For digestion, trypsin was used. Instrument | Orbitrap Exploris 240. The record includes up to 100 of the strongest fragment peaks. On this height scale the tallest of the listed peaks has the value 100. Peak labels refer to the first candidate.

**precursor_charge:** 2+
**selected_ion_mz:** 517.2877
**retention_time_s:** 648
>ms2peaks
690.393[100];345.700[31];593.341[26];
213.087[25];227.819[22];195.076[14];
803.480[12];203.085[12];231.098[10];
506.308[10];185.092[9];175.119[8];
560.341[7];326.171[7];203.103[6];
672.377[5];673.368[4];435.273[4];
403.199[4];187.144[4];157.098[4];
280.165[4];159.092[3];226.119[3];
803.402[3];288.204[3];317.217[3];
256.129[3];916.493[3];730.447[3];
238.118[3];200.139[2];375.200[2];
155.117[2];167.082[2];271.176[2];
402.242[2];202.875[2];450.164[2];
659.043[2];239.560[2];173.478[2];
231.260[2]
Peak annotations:
mz,ion
175.12,y1
288.20,y2
435.27,y3
506.31,y4
593.34,y5
690.39,y6
345.70,y6^2
803.48,y7
402.24,y7^2
231.10,b2
271.18,y2-NH3
672.38,y6-H2O
673.37,y6-NH3
213.09,b2-H2O
326.17,b3-H2O
203.10,a2
157.10,internal PS-CO
167.08,internal PS-H2O
185.09,internal PS
238.12,internal PSA-H2O
256.13,internal PSA
403.20,internal PSAF
Proposed sequence: ETLPSAFIR (prob. 99%)
Chemical formula: C47H76N12O14 | Calculated mass: 1032.5604 Da | Explained intensity: 74% | Bonds covered: 7 of 8 | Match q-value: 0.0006 | Precursor neutral mass: 1032.561 Da